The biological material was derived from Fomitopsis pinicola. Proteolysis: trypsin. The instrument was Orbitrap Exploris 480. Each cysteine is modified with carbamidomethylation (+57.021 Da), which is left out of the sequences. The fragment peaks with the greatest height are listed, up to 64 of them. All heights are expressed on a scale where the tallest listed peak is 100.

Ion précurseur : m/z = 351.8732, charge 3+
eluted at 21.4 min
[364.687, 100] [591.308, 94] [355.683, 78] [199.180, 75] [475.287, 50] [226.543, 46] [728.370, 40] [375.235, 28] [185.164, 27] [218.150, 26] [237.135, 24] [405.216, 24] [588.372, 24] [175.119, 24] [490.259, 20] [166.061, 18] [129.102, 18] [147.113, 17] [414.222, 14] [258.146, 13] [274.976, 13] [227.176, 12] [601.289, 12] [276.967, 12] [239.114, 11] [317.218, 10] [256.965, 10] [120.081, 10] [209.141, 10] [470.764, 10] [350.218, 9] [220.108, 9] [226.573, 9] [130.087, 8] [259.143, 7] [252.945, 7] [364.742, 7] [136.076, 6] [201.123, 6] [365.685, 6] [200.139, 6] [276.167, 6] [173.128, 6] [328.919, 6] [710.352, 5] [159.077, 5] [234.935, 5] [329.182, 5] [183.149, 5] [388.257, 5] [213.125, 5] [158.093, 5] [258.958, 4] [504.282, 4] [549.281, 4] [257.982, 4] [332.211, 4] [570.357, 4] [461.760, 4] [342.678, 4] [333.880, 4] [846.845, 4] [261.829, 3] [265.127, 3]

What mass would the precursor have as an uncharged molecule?
Subtract 1.00728 from the m/z and multiply the result by 3: 1052.598 Da.

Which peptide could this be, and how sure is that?
ILVHTDVTR (confidence 99%)

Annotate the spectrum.
364.687 [y6++]; 591.308 [y5+]; 355.683 [y6-H2O++]; 199.180 [a2+]; 728.370 [y6+]; 375.235 [y3+]; 237.135 [internal VH]; 405.216 [y7-H2O++]; 175.119 [y1+]; 490.259 [y4+]; 414.222 [y7++]; 227.176 [b2+]; 239.114 [internal HT]; 209.141 [internal VH-CO]; 470.764 [y8++]; 350.218 [internal LVH]; 259.143 [y2-NH3+]; 201.123 [internal VT]; 276.167 [y2+]; 173.128 [internal VT-CO]; 710.352 [y6-H2O+]; 158.093 [y1-NH3+]; 461.760 [y8-H2O++]

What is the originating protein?
Rab GDP dissociation inhibitor (DAEQUDRAFT_743432, A0A165T1B6, Daedalea quercina), residues 89 to 97; number of other genes with the same peptide: 1.

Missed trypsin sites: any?
Zero.